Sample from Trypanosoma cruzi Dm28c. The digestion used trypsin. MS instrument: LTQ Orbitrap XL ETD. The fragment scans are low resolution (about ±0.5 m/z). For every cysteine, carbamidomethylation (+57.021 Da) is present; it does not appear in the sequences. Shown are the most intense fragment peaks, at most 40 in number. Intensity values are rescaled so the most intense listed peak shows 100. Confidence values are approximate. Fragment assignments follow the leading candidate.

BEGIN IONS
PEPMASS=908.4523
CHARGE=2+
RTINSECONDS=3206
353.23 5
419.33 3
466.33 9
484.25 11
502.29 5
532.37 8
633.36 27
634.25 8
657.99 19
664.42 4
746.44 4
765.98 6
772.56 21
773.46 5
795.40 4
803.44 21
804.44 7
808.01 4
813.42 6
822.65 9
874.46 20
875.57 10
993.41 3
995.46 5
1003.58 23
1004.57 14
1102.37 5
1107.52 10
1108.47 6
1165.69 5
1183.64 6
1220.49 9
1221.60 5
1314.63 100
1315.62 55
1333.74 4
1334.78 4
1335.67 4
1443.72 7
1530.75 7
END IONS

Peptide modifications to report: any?
Nope.

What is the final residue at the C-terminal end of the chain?
Arginine [R].

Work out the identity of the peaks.
419.33 [y3+ +EDR], 532.37 [y4+ +L], 633.36 [y5+ +T], 746.44 [y6+ +I], 803.44 [y7+ +G], 874.46 [y8+ +A], 1003.58 [y9+ +E], 1314.63 [y12+ +PDV], 657.99 [y12++], 1443.72 [y13+ +E], 1530.75 [y14+ +S], 765.98 [y14++], 822.65 [y15++ +L], 502.29 [b5+], 813.42 [b8+ +PDV], 1183.64 [b12+], 484.25 [b5-H2O+], 795.40 [b8-H2O+], 995.46 [b10-H2O+], 1165.69 [b12-H2O+], 634.25 [y5+ isotope], 804.44 [y7+ isotope], 875.57 [y8+ isotope], 1004.57 [y9+ isotope], 1315.62 [y12+ isotope]

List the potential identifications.
1. ATLSEPDVEAGITLEDR, 99%

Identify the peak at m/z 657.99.
The annotation at m/z 657.99 is y12++, which stands for the last 12 residues (PDVEAGITLEDR), charge 2+.

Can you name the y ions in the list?
y3, y4, y5, y6, y7, y8, y9, y12, y13, y14 and y15.

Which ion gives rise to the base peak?
The identity of the m/z 1314.63 peak is y12+: the last 12 residues (PDVEAGITLEDR), charge 1+.

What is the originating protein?
Glucose-regulated protein 78 (TCDM_01248, V5BZ53), residues 386 to 402.